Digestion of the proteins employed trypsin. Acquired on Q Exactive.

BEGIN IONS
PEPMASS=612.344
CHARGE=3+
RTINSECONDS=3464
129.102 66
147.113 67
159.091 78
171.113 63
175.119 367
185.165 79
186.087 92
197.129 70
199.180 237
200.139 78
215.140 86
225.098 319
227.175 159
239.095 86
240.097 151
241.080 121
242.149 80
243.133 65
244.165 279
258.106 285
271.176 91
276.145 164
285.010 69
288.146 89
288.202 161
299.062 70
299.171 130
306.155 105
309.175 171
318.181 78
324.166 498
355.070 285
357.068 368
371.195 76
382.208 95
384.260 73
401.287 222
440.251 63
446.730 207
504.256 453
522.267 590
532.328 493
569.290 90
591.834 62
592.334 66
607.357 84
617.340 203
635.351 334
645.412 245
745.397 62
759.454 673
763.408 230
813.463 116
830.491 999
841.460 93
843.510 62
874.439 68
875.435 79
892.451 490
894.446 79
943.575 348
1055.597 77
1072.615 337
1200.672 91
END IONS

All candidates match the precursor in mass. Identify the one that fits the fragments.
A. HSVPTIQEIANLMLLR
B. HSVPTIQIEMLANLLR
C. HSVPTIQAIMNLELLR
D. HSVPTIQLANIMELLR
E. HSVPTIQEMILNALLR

A, HSVPTIQEIANLMLLR. How many b and y ions match? 19 for A, 13 for B, 12 for C, 12 for D and 15 for E.

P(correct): 99%
Peak assignments: 175.119 y1, 186.087 AN internal, 197.129 VP internal, 199.180 LL-28 internal, 215.140 TI internal, 225.098 b2, 227.175 LL internal, 242.149 IQ internal, 243.133 EI internal, 271.176 y2-17, 288.202 y2, 299.171 IAN internal, 306.155 b3-18, 309.175 b6-18(2+), 318.181 b6(2+), 324.166 b3, 371.195 IQE internal, 382.208 b7(2+), 384.260 y3-17, 401.287 y3, 440.251 PTIQ internal, 446.730 b8(2+), 504.256 b5-18, 522.267 b5, 532.328 y4, 569.290 PTIQE internal, 591.834 y10-18(2+), 592.334 y10-17(2+), 607.357 a6, 617.340 b6-18, 635.351 b6, 645.412 y5, 745.397 b7-18, 759.454 y6, 763.408 b7, 813.463 y7-17, 830.491 y7, 874.439 b8-18, 892.451 b8, 943.575 y8, 1055.597 y9-17, 1072.615 y9, 1200.672 y10